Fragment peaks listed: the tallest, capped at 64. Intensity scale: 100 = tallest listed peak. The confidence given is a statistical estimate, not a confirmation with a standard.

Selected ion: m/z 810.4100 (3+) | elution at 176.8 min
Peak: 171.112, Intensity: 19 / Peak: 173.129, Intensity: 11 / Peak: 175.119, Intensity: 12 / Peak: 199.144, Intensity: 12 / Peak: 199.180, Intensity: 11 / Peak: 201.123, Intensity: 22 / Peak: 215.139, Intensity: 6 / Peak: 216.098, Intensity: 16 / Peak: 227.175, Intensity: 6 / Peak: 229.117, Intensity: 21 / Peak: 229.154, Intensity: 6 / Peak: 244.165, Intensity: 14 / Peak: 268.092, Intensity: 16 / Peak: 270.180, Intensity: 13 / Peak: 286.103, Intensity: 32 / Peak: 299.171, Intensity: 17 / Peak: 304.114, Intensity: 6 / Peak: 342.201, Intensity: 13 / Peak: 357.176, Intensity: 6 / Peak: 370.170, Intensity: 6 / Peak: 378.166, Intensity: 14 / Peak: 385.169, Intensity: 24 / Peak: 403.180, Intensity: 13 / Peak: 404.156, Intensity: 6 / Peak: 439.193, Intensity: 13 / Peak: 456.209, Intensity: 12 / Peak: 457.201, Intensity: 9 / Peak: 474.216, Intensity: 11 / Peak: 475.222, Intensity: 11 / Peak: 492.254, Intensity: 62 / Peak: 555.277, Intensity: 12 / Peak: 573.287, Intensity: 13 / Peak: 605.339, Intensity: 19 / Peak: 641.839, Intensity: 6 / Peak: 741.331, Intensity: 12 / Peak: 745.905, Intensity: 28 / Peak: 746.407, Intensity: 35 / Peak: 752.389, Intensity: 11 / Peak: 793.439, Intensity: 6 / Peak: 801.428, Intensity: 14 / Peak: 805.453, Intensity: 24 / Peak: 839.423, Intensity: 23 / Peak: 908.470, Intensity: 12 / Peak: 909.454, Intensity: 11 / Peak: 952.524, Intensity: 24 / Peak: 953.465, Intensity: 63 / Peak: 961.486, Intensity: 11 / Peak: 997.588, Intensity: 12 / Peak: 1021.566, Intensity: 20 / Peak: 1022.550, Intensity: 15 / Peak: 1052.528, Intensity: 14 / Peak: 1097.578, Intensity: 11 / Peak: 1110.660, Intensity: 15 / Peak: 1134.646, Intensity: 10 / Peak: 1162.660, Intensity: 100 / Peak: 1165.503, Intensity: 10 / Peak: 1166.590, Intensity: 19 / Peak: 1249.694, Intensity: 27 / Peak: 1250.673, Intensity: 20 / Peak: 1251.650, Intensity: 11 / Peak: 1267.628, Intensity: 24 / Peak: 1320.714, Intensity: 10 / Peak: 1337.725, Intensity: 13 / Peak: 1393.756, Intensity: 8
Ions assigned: y_1 (175.12); y_4 (492.25); y_5 (605.34); y_7 (805.45); y_8 (952.52); y_10 (1162.66); y_11 (1249.69); y_13 (1393.76); y_14++ (745.91); y_14++ isotope (746.41)
Match: ESEN[+0.9840]PPRAGPGSSPLFSLLPGYR
Conf.: 70%
Runners-up: ESENPPRAGPGSSPLFSLLPGYR at M+1, 15%
The 1 Da shift has two readings: isotope or deamidation.
Taxon: Homo sapiens
Apparently also in the isolation window: DSTVAVVVYDITNVNSFQQTTK/3 at m/z 810.41, with b_3 (304.11); b_4 (403.18); b_5 (474.22); b_6 (573.29); y_6 (752.39); y_7 (839.42); y_8 (953.47); y_11 (1267.63)

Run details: Species of origin: Homo sapiens. The sample: material: cultured cells; medium: RPMI 1640 with 10% fetal calf serum. Fragmentation type: HCD.